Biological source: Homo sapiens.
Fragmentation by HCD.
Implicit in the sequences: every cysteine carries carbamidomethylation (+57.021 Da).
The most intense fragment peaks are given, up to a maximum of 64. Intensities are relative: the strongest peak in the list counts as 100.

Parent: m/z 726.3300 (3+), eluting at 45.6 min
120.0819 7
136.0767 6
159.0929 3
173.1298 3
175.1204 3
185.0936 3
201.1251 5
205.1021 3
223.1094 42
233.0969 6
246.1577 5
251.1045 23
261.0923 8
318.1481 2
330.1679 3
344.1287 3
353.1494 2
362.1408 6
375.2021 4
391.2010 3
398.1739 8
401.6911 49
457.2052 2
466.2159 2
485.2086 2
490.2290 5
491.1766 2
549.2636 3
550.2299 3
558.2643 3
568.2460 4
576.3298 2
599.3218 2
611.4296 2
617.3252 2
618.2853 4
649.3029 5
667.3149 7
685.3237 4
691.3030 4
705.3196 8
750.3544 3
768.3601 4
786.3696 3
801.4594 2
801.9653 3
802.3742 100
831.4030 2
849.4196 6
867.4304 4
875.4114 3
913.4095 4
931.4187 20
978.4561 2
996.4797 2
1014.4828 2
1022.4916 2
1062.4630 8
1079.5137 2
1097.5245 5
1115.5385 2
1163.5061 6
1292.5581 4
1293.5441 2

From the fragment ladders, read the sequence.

The neutral mass of the precursor (m/z 726.3300, 3+) is 2175.968 Da.

Take water plus a proton (19.018) as the start and read the y series from the C-terminus:
y1 175.1204: +156.1026 = R
y2 246.1577: +71.0373 = A
y3 375.2021: +129.0444 = E
y4 490.2290: +115.0269 = D
y5 618.2853: +128.0563 = Q
y6 705.3196: +87.0343 = S
y7 802.3742: +97.0546 = P
y8 931.4187: +129.0445 = E
y9 1062.4630: +131.0443 = M
y10 1163.5061: +101.0431 = T
y11 1292.5581: +129.0520 = E
From the last y ion to the whole peptide (MH+): 884.42 = a gap (residues unknown)

The b ions, taken from the N-terminus, build up from a proton (1.007):
b2 251.1045: +250.0972 = a gap that could be S + Y
b3 398.1739: +147.0694 = F
b4 485.2086: +87.0347 = S
b6 685.3237: +200.1151 = a gap that could be L/I + S, or T + V
b7 786.3696: +101.0459 = T
b9 1014.4828: +228.1132 = a gap that could be D + L/I, or E + V, or M + P
b10 1115.5385: +101.0557 = T

Across the two ladders, b 786.3696 to the complement of y 1292.5581: 99.06 = V

Result: [250.0972]FS[200.1151]TVETMEPSQDEAR, incomplete where a mass is shown.

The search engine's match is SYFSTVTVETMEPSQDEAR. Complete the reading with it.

Gap 250.0972 -> SY (250.095)
Gap 200.1151 -> TV (200.116)
The peptide's calculated mass is 2175.963 Da.

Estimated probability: 99%
Peak labels: 120.0819 is immonium F | 136.0767 is immonium Y | 173.1298 is internal-TV-CO | 175.1204 is y1 | 185.0936 is internal-PS | 201.1251 is internal-TV | 223.1094 is a2 | 233.0969 is b2-H2O | 246.1577 is y2 | 251.1045 is b2 | 261.0923 is internal-ME | 330.1679 is internal-TVE | 344.1287 is internal-ETM-H2O | 362.1408 is internal-ETM | 375.2021 is y3 | 398.1739 is b3 | 401.6911 is y7 2+ | 457.2052 is y8-H2O 2+ | 466.2159 is y8 2+ | 485.2086 is b4 | 490.2290 is y4 | 568.2460 is b5-H2O | 618.2853 is y5 | 667.3149 is b6-H2O | 685.3237 is b6 | 705.3196 is y6 | 768.3601 is b7-H2O | 786.3696 is b7 | 802.3742 is y7 | 867.4304 is b8-H2O | 913.4095 is y8-H2O | 931.4187 is y8 | 996.4797 is b9-H2O | 1014.4828 is b9 | 1062.4630 is y9 | 1097.5245 is b10-H2O | 1115.5385 is b10 | 1163.5061 is y10 | 1292.5581 is y11